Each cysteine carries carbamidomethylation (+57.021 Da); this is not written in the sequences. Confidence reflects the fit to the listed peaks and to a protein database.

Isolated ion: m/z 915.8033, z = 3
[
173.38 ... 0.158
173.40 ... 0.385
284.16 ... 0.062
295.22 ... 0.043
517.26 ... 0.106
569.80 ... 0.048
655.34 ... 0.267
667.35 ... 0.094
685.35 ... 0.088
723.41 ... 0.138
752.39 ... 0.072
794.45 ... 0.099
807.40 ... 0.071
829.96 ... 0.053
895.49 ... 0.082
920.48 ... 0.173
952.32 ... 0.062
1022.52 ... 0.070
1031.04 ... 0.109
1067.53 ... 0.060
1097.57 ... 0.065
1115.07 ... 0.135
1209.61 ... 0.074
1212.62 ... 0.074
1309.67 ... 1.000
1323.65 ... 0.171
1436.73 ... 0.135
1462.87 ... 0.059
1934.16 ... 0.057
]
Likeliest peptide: TSLSQPAPSPTAANLPDTTTAGAVSVYK (very likely, 90%)
PTMs: none; Molecular formula: C119H193N31O43; Calculated mass: 2744.3869 Da; Source protein: Periplasmic oligopeptide-binding protein (oppA, A0A0D8FXN5); Residues: 215-242; Protein's organism: Ferrimicrobium acidiphilum; Measured neutral mass: 2744.388 Da; Residues whose order the peaks leave open: T1-Q5, P6-A7, P8-T11, G22-K28
Fragment assignments: 284.16 (b3-H2O), 517.26 (b5), 655.34 (y13++), 667.35 (b7-H2O), 685.35 (b7), 723.41 (y7), 794.45 (y8), 895.49 (y9), 1022.52 (y21-NH3++), 1031.04 (y21++), 1067.53 (b11), 1097.57 (y11), 1115.07 (y23++), 1209.61 (b13), 1212.62 (y12), 1309.67 (y13), 1323.65 (b14), 1436.73 (b15)

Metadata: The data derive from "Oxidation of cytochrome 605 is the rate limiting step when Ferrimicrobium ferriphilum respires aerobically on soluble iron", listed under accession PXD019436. The sample material stems from Ferrimicrobium acidiphilum DSM 19497. Experimental condition: run type: fraction series; strain: DSM 19497; material: cells; fraction: basic reverse phase fraction 09. Peptides were produced with trypsin as the protease. Spectra were recorded on Orbitrap Fusion using HCD fragmentation.